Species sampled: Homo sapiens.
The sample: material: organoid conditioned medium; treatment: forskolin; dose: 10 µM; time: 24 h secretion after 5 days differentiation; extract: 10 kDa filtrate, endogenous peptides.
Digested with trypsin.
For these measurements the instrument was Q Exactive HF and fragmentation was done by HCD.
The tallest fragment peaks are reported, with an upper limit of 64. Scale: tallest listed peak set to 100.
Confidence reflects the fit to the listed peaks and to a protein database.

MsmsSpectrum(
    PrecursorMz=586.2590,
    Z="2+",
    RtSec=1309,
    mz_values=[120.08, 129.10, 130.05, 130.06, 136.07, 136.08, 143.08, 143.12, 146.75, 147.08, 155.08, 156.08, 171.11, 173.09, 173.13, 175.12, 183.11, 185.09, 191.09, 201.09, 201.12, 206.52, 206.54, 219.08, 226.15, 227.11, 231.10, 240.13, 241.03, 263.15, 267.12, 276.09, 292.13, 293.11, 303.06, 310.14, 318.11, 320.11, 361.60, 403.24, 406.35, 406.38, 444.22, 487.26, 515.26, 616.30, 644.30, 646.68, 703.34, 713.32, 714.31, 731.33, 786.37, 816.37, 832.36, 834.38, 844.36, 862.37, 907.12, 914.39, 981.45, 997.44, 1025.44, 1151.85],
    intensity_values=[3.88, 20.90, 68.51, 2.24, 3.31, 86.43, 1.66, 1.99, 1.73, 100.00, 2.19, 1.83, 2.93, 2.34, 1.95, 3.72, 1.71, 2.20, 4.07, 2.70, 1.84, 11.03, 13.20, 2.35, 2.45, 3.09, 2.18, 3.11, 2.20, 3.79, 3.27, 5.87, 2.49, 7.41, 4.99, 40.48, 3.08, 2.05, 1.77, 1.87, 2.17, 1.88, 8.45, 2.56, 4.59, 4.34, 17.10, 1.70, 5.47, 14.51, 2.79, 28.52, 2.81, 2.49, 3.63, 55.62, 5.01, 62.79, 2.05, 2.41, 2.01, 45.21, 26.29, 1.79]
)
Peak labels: 147.08: y1; 310.14: y2; 444.22: b4; 515.26: b5; 644.30: b6; 731.33: b7; 862.37: b8; 1025.44: b9; 130.05: y1-NH3; 292.13: y2-H2O; 293.11: y2-NH3; 227.11: b2-NH3; 713.32: b7-H2O; 714.31: b7-NH3; 844.36: b8-H2O; 487.26: a5; 616.30: a6; 703.34: a7; 834.38: a8; 997.44: a9; 173.09: internal AE-CO; 191.09: internal SM-CO; 201.09: internal AE; 219.08: internal SM; 136.08: Y immonium
Hits:
- SRAEAESMYQ, probability 99%
Mods: none
Formula: C47H74N14O19S
Precursor error: +5.0 ppm
Share of listed intensity explained: 81%
Bond coverage: 6 of 9
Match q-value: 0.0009
Specificity: one end was not made by the enzyme
Residues the ladder does not order: S1-E4